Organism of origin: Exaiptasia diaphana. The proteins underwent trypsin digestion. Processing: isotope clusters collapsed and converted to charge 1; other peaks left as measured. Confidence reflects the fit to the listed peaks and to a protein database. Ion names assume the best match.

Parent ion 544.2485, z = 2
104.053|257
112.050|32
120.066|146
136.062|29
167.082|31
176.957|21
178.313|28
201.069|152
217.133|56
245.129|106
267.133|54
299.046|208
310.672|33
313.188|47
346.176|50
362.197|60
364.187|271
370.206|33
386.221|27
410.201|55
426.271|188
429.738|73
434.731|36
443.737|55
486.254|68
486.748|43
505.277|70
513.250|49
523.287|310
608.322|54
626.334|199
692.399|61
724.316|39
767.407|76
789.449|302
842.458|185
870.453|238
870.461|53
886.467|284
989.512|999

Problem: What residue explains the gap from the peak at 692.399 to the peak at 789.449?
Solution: Gap: 97.050 | Match: proline (P) | Residue mass: 97.053

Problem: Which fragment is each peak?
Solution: immonium M (104.053), y1 (120.066), b2-H3PO4 (201.069), internal-PF-CO (217.133), internal-PF (245.129), y2 (267.133), b2 (299.046), internal-PSK (313.188), y3-H2O (346.176), b7-H3PO4²⁺ (362.197), y3 (364.187), y7-H2O²⁺ (386.221), internal-PSKI (426.271), y8-H3PO4²⁺ (429.738), b5-H3PO4 (513.250), b6-H3PO4 (626.334), y6 (692.399), b6 (724.316), y7 (789.449), b8-H3PO4 (870.453)

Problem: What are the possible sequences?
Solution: MS[Phospho]PSKIPFT, 99%